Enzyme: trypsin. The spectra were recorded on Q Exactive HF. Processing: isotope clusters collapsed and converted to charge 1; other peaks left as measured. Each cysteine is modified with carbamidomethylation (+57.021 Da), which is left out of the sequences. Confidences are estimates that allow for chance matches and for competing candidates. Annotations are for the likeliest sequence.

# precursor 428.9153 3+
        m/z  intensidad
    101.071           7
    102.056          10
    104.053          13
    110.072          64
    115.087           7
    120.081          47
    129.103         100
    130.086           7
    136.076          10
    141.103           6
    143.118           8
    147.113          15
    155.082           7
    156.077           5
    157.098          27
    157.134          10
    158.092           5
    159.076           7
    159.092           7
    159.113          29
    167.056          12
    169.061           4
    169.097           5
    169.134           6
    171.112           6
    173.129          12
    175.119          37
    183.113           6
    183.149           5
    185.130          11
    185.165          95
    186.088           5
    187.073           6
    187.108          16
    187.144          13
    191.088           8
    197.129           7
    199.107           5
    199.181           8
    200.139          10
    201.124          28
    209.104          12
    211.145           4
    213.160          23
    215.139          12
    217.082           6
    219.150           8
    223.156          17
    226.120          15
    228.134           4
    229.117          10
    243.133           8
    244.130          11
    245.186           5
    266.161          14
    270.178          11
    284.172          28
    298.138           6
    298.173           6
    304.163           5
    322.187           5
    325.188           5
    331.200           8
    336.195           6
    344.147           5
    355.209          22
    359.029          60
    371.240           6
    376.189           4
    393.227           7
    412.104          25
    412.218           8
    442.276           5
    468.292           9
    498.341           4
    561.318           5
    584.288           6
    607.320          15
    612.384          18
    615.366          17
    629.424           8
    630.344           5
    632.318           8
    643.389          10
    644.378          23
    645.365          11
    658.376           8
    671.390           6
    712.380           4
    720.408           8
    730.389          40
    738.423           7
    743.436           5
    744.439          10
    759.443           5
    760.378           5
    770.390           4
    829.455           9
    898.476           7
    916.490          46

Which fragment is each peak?
147.113: y1 +K, 284.172: y2 +H, 355.209: y3 +A, 468.292: y4 +L, 615.366: y5 +F, 730.389: y6 +D, 829.455: y7 +V, 916.490: y8 +S, 213.160: b2 +LV, 129.103: y1-18, 130.086: y1-17, 266.161: y2-18, 712.380: y6-18, 898.476: y8-18, 185.165: a2, 226.120: internal GVS-18, 244.130: internal GVS, 322.187: internal LAH, 376.189: internal DFL, 110.072: imm(H), 120.081: imm(F)

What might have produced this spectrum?
  LVGVSVDFLAHK [secure]

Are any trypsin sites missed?
Zero missed sites.